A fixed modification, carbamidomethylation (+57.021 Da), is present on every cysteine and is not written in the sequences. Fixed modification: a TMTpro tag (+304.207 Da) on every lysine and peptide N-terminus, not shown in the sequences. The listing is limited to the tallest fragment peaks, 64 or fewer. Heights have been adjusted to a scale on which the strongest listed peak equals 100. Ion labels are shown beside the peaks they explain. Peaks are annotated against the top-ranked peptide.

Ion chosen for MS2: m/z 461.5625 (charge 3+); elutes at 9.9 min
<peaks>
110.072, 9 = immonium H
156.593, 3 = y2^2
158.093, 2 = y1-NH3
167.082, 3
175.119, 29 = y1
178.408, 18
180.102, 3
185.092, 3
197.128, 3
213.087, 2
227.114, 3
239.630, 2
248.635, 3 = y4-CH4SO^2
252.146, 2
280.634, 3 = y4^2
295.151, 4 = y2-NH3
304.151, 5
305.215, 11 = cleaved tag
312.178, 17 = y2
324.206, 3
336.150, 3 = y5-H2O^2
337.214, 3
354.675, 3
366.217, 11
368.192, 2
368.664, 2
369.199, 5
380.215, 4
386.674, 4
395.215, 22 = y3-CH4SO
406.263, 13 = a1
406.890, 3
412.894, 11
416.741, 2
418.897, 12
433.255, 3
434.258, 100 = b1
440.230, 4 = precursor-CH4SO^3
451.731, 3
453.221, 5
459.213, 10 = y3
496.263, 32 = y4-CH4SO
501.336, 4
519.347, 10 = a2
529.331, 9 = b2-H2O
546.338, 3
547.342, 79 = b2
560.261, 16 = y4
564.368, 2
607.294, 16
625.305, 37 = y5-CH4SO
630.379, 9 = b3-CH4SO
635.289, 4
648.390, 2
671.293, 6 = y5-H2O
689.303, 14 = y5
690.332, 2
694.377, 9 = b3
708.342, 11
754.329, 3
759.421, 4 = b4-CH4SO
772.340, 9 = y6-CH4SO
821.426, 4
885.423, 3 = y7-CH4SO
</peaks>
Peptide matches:
- ELM[+15.9949]ETM[+15.9949]HR [high, 99%]
Molecular formula: C50[13C]7H96N14[15N]2O19S2
Mass error: +0.2 ppm
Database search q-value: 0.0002
Source protein: Vacuolar protein sorting-associated protein 28 homolog (VPS28, Q9UK41)
Taxon: Homo sapiens
Stretches of unproven order: none

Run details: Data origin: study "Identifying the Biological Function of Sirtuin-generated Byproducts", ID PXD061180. Organism of origin: Homo sapiens. Peptides were generated by digestion with trypsin. Fragmentation was carried out by HCD, with Orbitrap Fusion Lumos as the instrument.